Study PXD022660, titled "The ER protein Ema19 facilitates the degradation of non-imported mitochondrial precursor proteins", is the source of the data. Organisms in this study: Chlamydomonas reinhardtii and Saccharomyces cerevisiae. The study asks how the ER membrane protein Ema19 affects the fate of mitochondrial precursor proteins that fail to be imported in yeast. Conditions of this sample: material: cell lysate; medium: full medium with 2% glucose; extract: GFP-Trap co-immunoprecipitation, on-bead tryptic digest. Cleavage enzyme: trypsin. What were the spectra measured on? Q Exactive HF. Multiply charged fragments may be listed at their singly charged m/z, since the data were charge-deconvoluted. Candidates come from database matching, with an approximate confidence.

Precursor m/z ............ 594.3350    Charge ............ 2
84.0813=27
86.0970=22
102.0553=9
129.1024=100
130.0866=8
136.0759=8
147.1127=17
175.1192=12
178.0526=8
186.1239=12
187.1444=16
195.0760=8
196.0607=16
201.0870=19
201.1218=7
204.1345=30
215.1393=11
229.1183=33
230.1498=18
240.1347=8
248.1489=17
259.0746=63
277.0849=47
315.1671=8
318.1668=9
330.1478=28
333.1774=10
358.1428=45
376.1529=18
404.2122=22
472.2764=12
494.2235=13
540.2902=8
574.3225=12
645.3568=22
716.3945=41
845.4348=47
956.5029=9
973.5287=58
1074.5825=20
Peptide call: LTKEAAAVAEGK - 99%
Monoisotopic mass: 1186.6558 Da | Precursor mass error: -0.3 ppm | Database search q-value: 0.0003 | Taxon: Saccharomyces cerevisiae
Annotation: imm(K-NH3) at 84.08; imm(L/I) at 86.10; imm(E) at 102.06; y1-H2O at 129.10; y1-NH3 at 130.09; y1 at 147.11; y2-H2O at 186.12; a2 at 187.14; internal-EA at 201.09; y2 at 204.13; b2 at 215.14; internal-TK at 230.15; y3-H2O at 315.17; y3 at 333.18; y4 at 404.21; b4 at 472.28; y6 at 574.32; y7 at 645.36; y8 at 716.39; y9 at 845.43; y10-NH3 at 956.50; y10 at 973.53; y11 at 1074.58